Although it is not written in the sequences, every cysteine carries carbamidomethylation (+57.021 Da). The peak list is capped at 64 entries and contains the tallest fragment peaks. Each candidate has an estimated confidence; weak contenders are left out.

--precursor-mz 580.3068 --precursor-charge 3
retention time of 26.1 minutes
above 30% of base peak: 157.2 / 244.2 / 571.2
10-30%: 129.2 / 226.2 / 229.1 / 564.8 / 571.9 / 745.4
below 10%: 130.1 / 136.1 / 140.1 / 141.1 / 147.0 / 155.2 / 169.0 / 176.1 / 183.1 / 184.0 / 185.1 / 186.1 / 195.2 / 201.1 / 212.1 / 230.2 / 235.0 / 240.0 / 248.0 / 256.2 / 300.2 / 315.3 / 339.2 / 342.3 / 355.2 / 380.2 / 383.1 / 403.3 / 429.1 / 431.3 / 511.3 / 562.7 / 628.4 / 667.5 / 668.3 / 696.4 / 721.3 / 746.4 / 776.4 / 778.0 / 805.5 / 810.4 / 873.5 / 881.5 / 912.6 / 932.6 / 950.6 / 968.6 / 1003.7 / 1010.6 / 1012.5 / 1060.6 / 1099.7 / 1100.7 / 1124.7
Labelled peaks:
| m/z | ion |
|---|---|
| 244.2 | y2 |
| 315.3 | y3 |
| 745.4 | y7 |
| 873.5 | y8 |
| 1010.6 | y9 |
| 1124.7 | y11 |
| 562.7 | y11^2+ |
| 628.4 | y12^2+ |
| 778.0 | y15^2+ |
| 185.1 | b2 |
| 129.2 | y1-18 |
| 226.2 | y2-18 |
| 157.2 | a2 |
| 136.1 | imm Y |
| 746.4 | y7 M+1 |
Likeliest peptide: AINNAMGGHKPAVYAPK, almost certain
Chemical formula: C77H123N23O21S | Calculated mass: 1737.8985 Da | Intensity explained: 35% | Backbone bonds with an ion: 8 of 16 | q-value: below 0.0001 | Protein match: 3-oxoacyl-[acyl-carrier-protein] synthase 2 (MSMEG_4328, A0R0B5) | Position in protein: 325-341 | Taxon: Mycolicibacterium smegmatis | Residues whose order the peaks leave open: A1-I2, N3-A5, P11-Y14, P16-K17

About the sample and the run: The sample material stems from Mycolicibacterium smegmatis. Recorded for this sample: material: whole cells; medium: Middlebrook 7H9; time: mid-exponential phase (OD600 0.8); genotype: nagA deletion mutant. The enzyme used for digestion was trypsin. Which instrument? Orbitrap Fusion. Expect fragment mass errors of up to 0.5 m/z.